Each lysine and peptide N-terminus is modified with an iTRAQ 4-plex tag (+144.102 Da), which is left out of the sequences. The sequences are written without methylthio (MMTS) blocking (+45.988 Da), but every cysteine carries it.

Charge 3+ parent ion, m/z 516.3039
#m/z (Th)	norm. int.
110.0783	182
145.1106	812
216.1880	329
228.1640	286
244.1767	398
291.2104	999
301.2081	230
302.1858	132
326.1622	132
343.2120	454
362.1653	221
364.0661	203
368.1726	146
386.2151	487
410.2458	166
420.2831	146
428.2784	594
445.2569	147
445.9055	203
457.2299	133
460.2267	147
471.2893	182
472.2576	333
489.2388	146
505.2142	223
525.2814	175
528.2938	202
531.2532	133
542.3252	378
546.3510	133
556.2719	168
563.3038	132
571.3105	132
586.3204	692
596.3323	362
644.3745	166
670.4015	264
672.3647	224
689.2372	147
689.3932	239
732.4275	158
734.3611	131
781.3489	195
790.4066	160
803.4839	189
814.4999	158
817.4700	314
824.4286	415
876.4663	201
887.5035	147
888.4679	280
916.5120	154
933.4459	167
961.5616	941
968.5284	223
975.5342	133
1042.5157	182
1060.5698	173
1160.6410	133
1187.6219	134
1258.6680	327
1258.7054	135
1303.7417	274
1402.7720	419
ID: VVQDFKNHK (99%)
Molecular formula: C62[13C]9H115N18[15N]3O17
Theoretical neutral mass: 1545.8993 Da
Precursor error: -6.1 ppm
Protein's organism: Acidithiobacillus ferrooxidans
Measured neutral mass: 1545.890 Da
Explained peaks:
291.2104,y1
428.2784,y2
542.3252,y3
814.4999,y4
1303.7417,y8
244.1767,b1
586.3204,b4
525.2814,y3-NH3
1187.6219,y7-NH3

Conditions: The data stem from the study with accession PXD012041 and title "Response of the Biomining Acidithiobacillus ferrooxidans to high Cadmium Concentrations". Organism of origin: Acidithiobacillus ferrooxidans ATCC 53993. Conditions of this sample: strain: ATCC 53993; material: cells; itraq mix: control (114), adapted to 100 mM CdSO4 (115), 60 min shock in 75 mM CdSO4 (116). Digestion of the proteins employed trypsin. Data were collected on TripleTOF 5600.